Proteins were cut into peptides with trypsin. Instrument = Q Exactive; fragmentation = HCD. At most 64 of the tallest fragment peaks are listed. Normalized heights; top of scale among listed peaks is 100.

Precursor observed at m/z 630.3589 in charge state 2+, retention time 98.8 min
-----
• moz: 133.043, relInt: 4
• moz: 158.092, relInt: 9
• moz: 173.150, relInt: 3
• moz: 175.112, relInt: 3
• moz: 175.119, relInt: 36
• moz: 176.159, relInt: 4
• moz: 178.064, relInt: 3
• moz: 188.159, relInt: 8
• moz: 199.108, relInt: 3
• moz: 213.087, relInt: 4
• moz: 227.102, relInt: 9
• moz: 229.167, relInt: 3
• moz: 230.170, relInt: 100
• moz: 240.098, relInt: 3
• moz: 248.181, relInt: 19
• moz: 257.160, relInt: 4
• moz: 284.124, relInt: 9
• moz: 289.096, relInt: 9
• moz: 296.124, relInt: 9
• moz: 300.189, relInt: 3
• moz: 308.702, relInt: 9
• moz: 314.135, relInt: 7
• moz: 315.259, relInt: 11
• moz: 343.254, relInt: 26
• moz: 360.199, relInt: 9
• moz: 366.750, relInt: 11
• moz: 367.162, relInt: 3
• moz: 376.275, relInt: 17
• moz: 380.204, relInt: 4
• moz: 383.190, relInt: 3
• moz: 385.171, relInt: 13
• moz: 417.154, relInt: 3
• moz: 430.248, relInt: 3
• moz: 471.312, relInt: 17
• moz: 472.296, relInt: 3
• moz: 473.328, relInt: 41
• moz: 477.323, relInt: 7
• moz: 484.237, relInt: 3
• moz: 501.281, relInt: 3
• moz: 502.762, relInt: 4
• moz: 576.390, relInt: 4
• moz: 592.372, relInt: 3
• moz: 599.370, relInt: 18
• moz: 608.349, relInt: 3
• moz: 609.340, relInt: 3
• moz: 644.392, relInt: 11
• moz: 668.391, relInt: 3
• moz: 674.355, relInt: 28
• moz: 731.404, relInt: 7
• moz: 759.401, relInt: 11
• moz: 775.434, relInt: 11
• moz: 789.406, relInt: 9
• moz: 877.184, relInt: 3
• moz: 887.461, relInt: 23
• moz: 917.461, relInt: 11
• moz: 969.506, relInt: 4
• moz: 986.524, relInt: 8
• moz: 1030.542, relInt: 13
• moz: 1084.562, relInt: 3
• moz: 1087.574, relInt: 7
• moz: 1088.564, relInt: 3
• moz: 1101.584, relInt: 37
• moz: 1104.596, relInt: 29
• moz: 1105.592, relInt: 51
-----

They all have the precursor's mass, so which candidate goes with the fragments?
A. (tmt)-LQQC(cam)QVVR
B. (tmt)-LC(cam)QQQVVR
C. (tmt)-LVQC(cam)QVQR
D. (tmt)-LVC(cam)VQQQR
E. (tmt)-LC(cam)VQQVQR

Answer: A
Matched b and y ions by option: 9 for A, 6 for B, 3 for C, 3 for D and 3 for E.

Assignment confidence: 99%
Interpreted peaks:
  133.043 C(cam) immonium
  158.092 y1-NH3
  175.119 y1
  230.170 tag ion
  257.160 y2-NH3
  315.259 a1
  343.254 b1
  417.154 internal QQC(cam)
  471.312 b2
  599.370 b3
  731.404 a4
  759.401 b4
  789.406 y6
  887.461 b5
  917.461 y7
  969.506 b6-NH3
  986.524 b6